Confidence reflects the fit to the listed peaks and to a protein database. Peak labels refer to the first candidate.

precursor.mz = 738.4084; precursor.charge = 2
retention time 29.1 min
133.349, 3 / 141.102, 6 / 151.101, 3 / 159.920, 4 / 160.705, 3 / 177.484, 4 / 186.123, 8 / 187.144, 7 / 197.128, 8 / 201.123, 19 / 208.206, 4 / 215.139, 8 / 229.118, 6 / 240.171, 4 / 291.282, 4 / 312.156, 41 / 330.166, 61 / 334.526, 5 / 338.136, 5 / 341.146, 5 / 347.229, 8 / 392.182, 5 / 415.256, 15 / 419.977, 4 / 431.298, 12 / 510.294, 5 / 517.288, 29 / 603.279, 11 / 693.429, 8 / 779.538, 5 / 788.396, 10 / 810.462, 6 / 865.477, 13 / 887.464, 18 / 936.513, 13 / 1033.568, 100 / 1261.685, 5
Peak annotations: 187.14 (a2), 197.13 (b2-H2O), 201.12 (int. DI-CO), 215.14 (b2), 229.12 (int. DI), 312.16 (b3-H2O), 330.17 (b3), 341.15 (int. PAGD), 431.30 (y3), 517.29 (y9++), 603.28 (int. PAGDYV), 693.43 (y5), 865.48 (y7), 936.51 (y8), 1033.57 (y9), 1261.69 (y11)
Match: LTDIPAGDYVK(cam)VK (confidence 0.50); alternatively LTDIPAGDYVKVK(cam) (confidence 0.25)
The site of the modification is ambiguous.

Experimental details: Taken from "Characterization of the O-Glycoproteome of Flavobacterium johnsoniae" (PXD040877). Organism of origin: Flavobacterium johnsoniae UW101. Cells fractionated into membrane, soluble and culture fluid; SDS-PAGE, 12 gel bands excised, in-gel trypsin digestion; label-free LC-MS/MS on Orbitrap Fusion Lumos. Experimental condition: strain: UW101; extract: SDS-PAGE gel bands, trypsin digest. The peptides come from proteins digested with trypsin. The instrument used was Orbitrap Fusion Lumos.